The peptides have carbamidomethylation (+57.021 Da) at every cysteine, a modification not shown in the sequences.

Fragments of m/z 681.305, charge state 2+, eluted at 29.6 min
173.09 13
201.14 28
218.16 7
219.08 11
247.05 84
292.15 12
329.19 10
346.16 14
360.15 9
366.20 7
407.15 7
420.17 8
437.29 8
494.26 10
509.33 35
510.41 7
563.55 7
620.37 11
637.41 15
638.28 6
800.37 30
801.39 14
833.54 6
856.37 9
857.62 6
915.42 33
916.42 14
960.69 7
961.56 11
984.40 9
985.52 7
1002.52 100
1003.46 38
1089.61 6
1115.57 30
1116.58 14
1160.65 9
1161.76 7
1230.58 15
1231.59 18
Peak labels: {"201.14": "y(2)-NH3", "218.16": "y(2)", "219.08": "a(2)", "247.05": "b(2)", "329.19": "y(3)-NH3", "346.16": "y(3)", "360.15": "b(3)", "509.33": "y(4)", "510.41": "y(4) isotope", "620.37": "y(5)-NH3", "637.41": "y(5)", "638.28": "y(5) isotope", "800.37": "y(6)", "801.39": "y(6) isotope", "915.42": "y(7)", "916.42": "y(7) isotope", "984.40": "y(8)-H2O", "1002.52": "y(8)", "1003.46": "y(8) isotope", "1115.57": "y(9)", "1116.58": "y(9) isotope", "1230.58": "y(10)"}
Call: MDISDYQYQAK (99%)
Chemical formula: C59H88N14O21S; Calculated monoisotopic mass: 1360.5969 Da; Matched intensity: 77%; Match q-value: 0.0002; Measured neutral mass: 1360.595 Da

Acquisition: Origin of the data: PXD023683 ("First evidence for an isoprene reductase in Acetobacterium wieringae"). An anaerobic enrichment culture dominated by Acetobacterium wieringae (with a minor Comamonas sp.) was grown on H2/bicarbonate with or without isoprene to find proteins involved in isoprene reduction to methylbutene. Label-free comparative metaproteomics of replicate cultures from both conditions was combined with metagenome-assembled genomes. The sample: organism: enrichment culture (Acetobacterium wieringae and Comamonas sp.); material: cells; medium: H2/bicarbonate minimal medium; treatment: isoprene; time: 10 days. The proteins had been digested by trypsin. Instrument: Orbitrap Fusion Lumos (fragmentation by HCD). Fragment m/z values are accurate only to about 0.5.